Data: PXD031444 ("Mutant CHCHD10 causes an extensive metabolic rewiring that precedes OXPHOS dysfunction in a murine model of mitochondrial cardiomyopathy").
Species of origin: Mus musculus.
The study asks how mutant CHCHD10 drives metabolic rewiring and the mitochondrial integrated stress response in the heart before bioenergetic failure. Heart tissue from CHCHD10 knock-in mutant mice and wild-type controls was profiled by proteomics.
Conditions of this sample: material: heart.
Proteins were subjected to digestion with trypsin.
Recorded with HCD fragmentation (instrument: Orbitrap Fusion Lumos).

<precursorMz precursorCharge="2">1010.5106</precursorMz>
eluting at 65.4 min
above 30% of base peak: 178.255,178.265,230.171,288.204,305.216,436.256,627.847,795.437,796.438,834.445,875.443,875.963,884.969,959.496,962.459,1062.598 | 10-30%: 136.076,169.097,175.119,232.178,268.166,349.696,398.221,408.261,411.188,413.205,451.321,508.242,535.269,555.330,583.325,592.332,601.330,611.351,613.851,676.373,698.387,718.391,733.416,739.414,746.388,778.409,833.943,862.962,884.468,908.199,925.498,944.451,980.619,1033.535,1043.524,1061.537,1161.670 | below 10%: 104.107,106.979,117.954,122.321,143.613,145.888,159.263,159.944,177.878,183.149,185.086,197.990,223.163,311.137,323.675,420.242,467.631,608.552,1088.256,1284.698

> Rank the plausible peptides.
[+304.2071]-MFYESVYGQC[+57.0215]K[+304.2071]
P(correct): 0.99

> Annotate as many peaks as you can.
| m/z | ion |
|---|---|
| 136.076 | immonium Y |
| 305.216 | whole tag |
| 408.261 | a1 |
| 436.256 | b1 |
| 451.321 | y1 |
| 555.330 | a2 |
| 583.325 | b2 |
| 611.351 | y2 |
| 718.391 | a3 |
| 739.414 | y3 |
| 746.388 | b3 |
| 796.438 | y4 |
| 944.451 | b5-H2O |
| 959.496 | y5 |
| 962.459 | b5 |
| 1033.535 | a6 |
| 1043.524 | b6-H2O |
| 1061.537 | b6 |